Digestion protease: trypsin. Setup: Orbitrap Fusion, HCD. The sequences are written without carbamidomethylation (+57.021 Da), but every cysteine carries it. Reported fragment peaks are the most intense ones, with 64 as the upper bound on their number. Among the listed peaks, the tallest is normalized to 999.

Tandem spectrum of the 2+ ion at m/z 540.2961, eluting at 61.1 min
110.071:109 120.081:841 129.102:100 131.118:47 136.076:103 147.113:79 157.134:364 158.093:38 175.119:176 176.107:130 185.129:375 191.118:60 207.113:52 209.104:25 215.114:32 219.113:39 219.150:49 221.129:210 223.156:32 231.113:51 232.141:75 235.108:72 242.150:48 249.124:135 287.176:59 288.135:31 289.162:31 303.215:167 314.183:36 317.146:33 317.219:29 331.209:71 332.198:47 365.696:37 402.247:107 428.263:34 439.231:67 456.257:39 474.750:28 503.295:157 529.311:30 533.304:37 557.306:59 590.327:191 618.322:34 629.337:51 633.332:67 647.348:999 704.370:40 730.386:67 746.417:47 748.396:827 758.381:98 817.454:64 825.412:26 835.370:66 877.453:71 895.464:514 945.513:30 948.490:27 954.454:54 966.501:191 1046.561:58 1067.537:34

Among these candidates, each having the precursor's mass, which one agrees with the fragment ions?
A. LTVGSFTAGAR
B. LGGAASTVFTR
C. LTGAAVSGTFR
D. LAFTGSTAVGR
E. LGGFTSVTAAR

Chosen: D (LAFTGSTAVGR).

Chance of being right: 0.99
Annotation: F immonium = 120.081; a(2) = 157.134; y(1)-NH3 = 158.093; y(1) = 175.119; b(2) = 185.129; AF-CO internal = 191.118; y(2)-NH3 = 215.114; AF internal = 219.113; FT-CO internal = 221.129; FT-H2O internal = 231.113; y(2) = 232.141; FT internal = 249.124; b(3)-H2O = 314.183; GSTA internal = 317.146; y(3) = 331.209; b(3) = 332.198; y(8)-H2O++ = 365.696; y(4) = 402.247; y(9)-H2O++ = 439.231; y(10)-H2O++ = 474.750; y(5) = 503.295; y(6) = 590.327; y(7)-H2O = 629.337; y(7) = 647.348; y(8)-H2O = 730.386; y(8) = 748.396; y(9)-H2O = 877.453; y(9) = 895.464; y(10)-H2O = 948.490; y(10) = 966.501
Probable co-eluting peptide: ERGITINTAHIEYETEKR (4+, m/z 540.78): y(2) = 303.215; b(4) = 456.257; y(4) = 533.304; b(5) = 557.306; y(6) = 825.412; y(7) = 954.454; y(8) = 1067.537